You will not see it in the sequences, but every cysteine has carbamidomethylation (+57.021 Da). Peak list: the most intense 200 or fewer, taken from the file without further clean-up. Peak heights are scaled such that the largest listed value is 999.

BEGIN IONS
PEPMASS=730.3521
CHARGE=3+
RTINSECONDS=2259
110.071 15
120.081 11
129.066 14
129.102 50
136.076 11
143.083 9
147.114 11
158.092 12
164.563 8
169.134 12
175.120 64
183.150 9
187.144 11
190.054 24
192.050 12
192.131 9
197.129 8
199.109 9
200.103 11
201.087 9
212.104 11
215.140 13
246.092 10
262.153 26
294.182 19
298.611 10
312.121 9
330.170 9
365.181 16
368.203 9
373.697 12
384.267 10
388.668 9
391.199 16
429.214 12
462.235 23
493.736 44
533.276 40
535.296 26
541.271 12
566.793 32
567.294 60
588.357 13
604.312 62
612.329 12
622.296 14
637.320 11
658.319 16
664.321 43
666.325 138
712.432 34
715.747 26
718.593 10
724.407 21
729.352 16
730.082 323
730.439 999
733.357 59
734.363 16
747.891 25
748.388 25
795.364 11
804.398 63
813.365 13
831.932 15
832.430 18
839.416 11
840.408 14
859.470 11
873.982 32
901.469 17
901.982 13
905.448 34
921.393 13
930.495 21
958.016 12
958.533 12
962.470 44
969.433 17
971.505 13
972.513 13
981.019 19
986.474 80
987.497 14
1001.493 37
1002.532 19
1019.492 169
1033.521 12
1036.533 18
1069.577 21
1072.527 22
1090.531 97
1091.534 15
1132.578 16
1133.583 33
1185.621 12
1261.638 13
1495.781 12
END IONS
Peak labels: 129.066 [b2], 158.092 [y1-NH3], 175.120 [y1], 262.153 [y2], 365.181 [b8 2+], 391.199 [y3], 429.214 [b9 2+], 462.235 [y4], 493.736 [b10 2+], 533.276 [y5], 541.271 [b11-H2O 2+], 604.312 [y6], 658.319 [b7], 733.357 [y7], 734.363 [y7 iso1], 804.398 [y8], 839.416 [b9-H2O], 840.408 [b9-NH3], 905.448 [y9], 962.470 [y10], 969.433 [b10-NH3], 986.474 [b10], 987.497 [y20 2+], 1001.493 [y11-H2O], 1019.492 [y11], 1072.527 [y12-H2O], 1090.531 [y12], 1091.534 [y12 iso1], 1185.621 [y13-H2O]
First choice: GASKAENAQELAGGTAEAAAESR (very high, 99%)
Modified residues: none; Formula: C87H145N29O37; Calculated monoisotopic mass: 2188.0356 Da; Error: -0.5 ppm; Explained intensity: 29%; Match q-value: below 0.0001; Order taken from the database: G1-A2, K4-N7

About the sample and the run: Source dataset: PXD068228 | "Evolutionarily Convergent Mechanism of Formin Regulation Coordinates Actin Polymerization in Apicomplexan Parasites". The sample is from Toxoplasma gondii ME49. The study asks how formin 1 (FRM1) in Toxoplasma gondii is positioned at the parasite apex and regulated during the switch from intracellular replication to motility. Proteins bound to beads, likely co-purifying with FRM1, were identified by mass spectrometry; this revealed a complex with a protein methyltransferase. Peptides were generated by digestion with trypsin. MS instrument: Orbitrap Eclipse.